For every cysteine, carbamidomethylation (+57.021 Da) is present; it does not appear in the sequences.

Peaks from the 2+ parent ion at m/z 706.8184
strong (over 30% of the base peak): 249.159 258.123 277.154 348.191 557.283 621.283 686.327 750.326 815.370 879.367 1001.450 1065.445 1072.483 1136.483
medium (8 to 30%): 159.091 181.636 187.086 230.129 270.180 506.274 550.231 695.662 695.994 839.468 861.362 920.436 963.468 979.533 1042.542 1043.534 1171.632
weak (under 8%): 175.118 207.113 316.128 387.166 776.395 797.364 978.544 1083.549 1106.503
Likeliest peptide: LYAWEEPMM[Oxidation]AR
Probability: 0.55
Close rivals: LYAWEEPM[Oxidation]MAR - 0.45
Same sequence; the site is what is uncertain.
From protein: Bile pigment transporter 1 (BPT1, P14772)
Protein's organism: Saccharomyces cerevisiae
Identified fragments (best match): 159.091 [immonium W]; 175.118 [y1]; 230.129 [int. AW-CO]; 249.159 [a2]; 258.123 [int. AW]; 277.154 [b2]; 316.128 [int. WE]; 348.191 [b3]; 387.166 [int. AWE]; 550.231 [int. YAWE]; 557.283 [y5-CH4SO]; 621.283 [y5]; 686.327 [y6-CH4SO]; 750.326 [y6]; 815.370 [y7-CH4SO]; 861.362 [y7-H2O]; 879.367 [y7]; 1001.450 [y8-CH4SO]; 1065.445 [y8]; 1072.483 [y9-CH4SO]; 1136.483 [y9]

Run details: Species sampled: Saccharomyces cerevisiae. Vacuole isolation from stationary-phase cells; digestion with the Preomics iST kit; label-free DDA on an Orbitrap Eclipse with FAIMS (-45/-65 V); Proteome Discoverer search against UniProt yeast, 1% FDR. Sample details: strain: BY4741; material: isolated vacuoles; genotype: vps35 deletion; time: stationary phase. Proteins were digested with trypsin. Spectra were acquired by HCD fragmentation; the instrument was Orbitrap Eclipse.